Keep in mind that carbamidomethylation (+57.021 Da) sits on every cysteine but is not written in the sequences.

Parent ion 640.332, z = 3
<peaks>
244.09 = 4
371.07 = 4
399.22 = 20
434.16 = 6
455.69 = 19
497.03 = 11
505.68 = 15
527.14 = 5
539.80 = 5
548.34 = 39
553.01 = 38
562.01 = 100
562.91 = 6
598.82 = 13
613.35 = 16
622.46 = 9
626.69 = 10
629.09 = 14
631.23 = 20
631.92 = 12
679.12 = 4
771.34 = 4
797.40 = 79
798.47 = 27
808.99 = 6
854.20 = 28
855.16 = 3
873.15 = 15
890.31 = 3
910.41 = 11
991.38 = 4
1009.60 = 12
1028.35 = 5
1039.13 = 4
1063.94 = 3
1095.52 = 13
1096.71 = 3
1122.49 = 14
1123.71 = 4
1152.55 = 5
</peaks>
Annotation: 797.40 = y6, 399.22 = y6^2+, 910.41 = y7, 455.69 = y7^2+, 548.34 = y9^2+, 1009.60 = b10, 505.68 = b10^2+, 1122.49 = b11, 562.01 = b11^2+, 626.69 = b12^2+, 873.15 = b16^2+, 539.80 = y9-18^2+, 991.38 = b10-18, 553.01 = b11-18^2+, 798.47 = y6 13C
Matches:
* ISMAAYVSGELEHVTRR [85%]
Mods: none; Monoisotopic mass: 1917.9731 Da; Share of listed intensity explained: 67%; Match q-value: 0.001; Protein: ATP-dependent 6-phosphofructokinase, liver type (PFKL, P17858); Residues: 756-772; Species: Homo sapiens; Observed mass: 1917.974 Da

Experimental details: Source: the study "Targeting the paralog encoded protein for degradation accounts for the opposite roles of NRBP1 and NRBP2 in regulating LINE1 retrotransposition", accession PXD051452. In terms of species, the sample is from Homo sapiens. Conditions of this sample: strain: MCF-7; material: cells; extract: immunoprecipitate, in-gel trypsin digest. The enzyme used for digestion was trypsin. Fragment tolerance: 0.5 m/z.